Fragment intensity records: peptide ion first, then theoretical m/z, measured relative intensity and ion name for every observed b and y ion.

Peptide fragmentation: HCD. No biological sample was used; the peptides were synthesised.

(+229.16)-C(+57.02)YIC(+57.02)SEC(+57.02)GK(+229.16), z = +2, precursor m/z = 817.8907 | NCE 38
376.276=57 <y1+>
390.201=100 <b1+>
433.297=38 <y2+>
553.264=87 <b2+>
593.328=56 <y3+>
666.348=46 <b3+>
722.370=16 <y4+>
809.402=42 <y5+>
826.379=19 <b4+>
913.411=20 <b5+>
969.433=51 <y6+>
1042.453=31 <b6+>
1082.517=30 <y7+>
1202.484=11 <b7+>
1245.581=23 <y8+>

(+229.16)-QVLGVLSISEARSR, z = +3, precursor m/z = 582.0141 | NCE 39
175.119=28 <y1+>
245.148=33 <y4++>
262.151=11 <y2+>
353.186=6 <y6++>
358.229=28 <b1+>
409.728=6 <y7++>
453.244=17 <y8++>
457.297=33 <b2+>
489.289=11 <y4+>
509.786=11 <y9++>
570.381=22 <b3+>
587.831=11 <y11++>
618.332=11 <y5+>
627.403=100 <b4+>
644.373=17 <y12++>
693.907=22 <y13++>
705.364=28 <y6+>
726.471=78 <b5+>
785.462=11 <b13++>
818.448=6 <y7+>
839.555=17 <b6+>
905.480=11 <y8+>
926.587=17 <b7+>
1018.564=6 <y9+>

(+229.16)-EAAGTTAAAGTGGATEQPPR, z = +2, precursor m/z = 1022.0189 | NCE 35
175.119=15 <y1+>
272.172=10 <y2+>
359.213=100 <b1+>
369.224=65 <y3+>
430.250=80 <b2+>
497.283=65 <y4+>
501.287=65 <b3+>
558.308=35 <b4+>
626.326=5 <y5+>
659.356=45 <b5+>
727.373=10 <y6+>
760.404=40 <b6+>
798.410=5 <y7+>
831.441=50 <b7+>
855.432=10 <y8+>
902.478=55 <b8+>
912.453=20 <y9+>
973.515=35 <b9+>
1013.501=55 <y10+>
1030.537=15 <b10+>
1070.522=45 <y11+>
1131.584=10 <b11+>
1141.560=45 <y12+>
1188.606=5 <b12+>
1212.597=40 <y13+>
1245.627=5 <b13+>
1283.634=35 <y14+>
1316.664=10 <b14+>
1384.682=30 <y15+>
1485.729=15 <y16+>
1542.751=40 <y17+>
1546.755=15 <b16+>
1613.788=25 <y18+>
1674.813=10 <b17+>
1684.825=25 <y19+>
1868.919=5 <b19+>

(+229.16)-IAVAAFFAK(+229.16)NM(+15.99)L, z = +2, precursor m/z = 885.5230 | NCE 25
279.137=2 <y2+>
343.254=83 <b1+>
393.180=10 <y3+>
414.291=61 <b2+>
513.360=100 <b3+>
584.397=65 <b4+>
655.434=58 <b5+>
689.437=55 <b9++>
746.458=39 <b10++>
750.438=23 <y4+>
802.502=43 <b6+>
819.976=65 <b11++>
821.475=27 <y5+>
949.571=26 <b7+>
968.544=28 <y6+>
1020.608=18 <b8+>
1115.612=23 <y7+>
1186.649=20 <y8+>
1257.686=33 <y9+>
1356.755=15 <y10+>
1377.866=6 <b9+>
1427.792=24 <y11+>

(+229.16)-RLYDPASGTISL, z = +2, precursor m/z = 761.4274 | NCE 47
132.102=24 <y1+>
219.134=26 <y2+>
332.218=2 <y3+>
386.271=33 <b1+>
473.271=17 <b6++>
499.355=7 <b2+>
516.787=9 <b7++>
545.298=9 <b8++>
662.419=17 <b3+>
777.446=100 <b4+>
945.536=2 <b6+>
1089.589=4 <b8+>

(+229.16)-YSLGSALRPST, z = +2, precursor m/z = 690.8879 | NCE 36
207.098=7 <y2+>
304.150=35 <y3+>
393.234=49 <b1+>
460.251=8 <y4+>
480.266=30 <b2+>
539.316=82 <b8++>
593.350=30 <b3+>
631.359=17 <b10++>
650.371=29 <b4+>
737.403=53 <b5+>
788.426=37 <y8+>
808.440=100 <b6+>
901.510=24 <y9+>
921.524=43 <b7+>
988.542=80 <y10+>